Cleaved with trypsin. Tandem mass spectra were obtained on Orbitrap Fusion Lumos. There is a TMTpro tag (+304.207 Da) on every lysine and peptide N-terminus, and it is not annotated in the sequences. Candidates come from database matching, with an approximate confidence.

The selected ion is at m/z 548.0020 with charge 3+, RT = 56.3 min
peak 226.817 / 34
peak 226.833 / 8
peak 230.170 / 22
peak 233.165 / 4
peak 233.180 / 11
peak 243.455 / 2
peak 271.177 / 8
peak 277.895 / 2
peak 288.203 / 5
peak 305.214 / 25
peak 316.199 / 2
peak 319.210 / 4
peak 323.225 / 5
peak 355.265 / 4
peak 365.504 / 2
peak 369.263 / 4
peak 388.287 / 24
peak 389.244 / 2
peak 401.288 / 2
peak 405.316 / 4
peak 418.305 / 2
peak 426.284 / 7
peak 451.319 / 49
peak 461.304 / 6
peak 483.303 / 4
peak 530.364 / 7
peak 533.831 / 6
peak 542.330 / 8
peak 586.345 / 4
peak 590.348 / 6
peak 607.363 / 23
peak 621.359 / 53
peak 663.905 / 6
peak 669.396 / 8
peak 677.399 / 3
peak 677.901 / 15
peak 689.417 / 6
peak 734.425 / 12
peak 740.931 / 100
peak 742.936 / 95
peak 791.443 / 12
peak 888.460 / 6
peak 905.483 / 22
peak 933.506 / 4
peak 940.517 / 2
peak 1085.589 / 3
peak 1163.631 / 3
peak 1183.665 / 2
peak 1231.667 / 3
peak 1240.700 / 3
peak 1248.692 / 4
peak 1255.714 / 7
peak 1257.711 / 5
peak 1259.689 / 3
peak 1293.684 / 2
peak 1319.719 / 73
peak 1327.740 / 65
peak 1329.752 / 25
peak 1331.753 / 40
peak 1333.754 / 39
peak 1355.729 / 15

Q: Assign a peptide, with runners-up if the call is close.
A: KNGGEFILR
Conf.: almost certain

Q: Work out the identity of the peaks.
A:
288.203	y2
401.288	y3
677.399	y5
734.425	y6
791.443	y7
905.483	y8
369.263	b1 2+
426.284	b2 2+
483.303	b4 2+
621.359	b6 2+
677.901	b7 2+
271.177	y2-NH3
888.460	y8-NH3
669.396	b7-NH3 2+
542.330	precursor-NH3 3+
305.214	intact tag

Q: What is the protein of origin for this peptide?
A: Glutamate--tRNA ligase (gltX, Q6MKR6), residues 38 to 46.

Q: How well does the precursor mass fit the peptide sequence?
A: Theoretical m/z 548.0026; mass error -1.1 ppm.

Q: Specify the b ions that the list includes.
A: b1, b2, b4, b6 and b7.

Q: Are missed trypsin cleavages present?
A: Uncut after K1; total 1.